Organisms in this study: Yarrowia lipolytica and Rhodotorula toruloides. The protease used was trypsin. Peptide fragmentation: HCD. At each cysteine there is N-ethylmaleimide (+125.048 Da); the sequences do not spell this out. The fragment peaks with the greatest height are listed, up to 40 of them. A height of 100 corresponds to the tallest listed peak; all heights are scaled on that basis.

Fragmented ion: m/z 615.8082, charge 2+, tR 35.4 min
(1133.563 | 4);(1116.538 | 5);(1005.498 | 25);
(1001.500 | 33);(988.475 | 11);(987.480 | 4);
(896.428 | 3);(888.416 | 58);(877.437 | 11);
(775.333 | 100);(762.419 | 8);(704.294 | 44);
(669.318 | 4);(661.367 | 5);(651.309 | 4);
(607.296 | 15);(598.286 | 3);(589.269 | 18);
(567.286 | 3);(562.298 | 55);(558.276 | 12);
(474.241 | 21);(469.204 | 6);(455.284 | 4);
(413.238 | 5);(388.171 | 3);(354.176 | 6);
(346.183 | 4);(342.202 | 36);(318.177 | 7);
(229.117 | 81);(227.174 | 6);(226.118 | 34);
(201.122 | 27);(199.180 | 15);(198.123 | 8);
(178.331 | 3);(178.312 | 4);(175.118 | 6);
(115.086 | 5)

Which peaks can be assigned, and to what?
* 562.298 = y6
* 226.118 = b2
* 1005.498 = y10
* 607.296 = p-NH3^2
* 558.276 = y11-H2O^2
* 877.437 = y9
* 988.475 = y10-NH3
* 762.419 = y8
* 198.123 = a2
* 318.177 = y4
* 469.204 = b4
* 354.176 = b3
* 1116.538 = y11-NH3
* 661.367 = y7
* 651.309 = b6-H2O
* 987.480 = y10-H2O
* 1133.563 = y11
* 669.318 = b6
* 567.286 = y11^2

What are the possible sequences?
#1 PQQDTVPFGGGK	very high

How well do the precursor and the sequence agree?
Theoretical m/z 615.8093; mass error -1.8 ppm.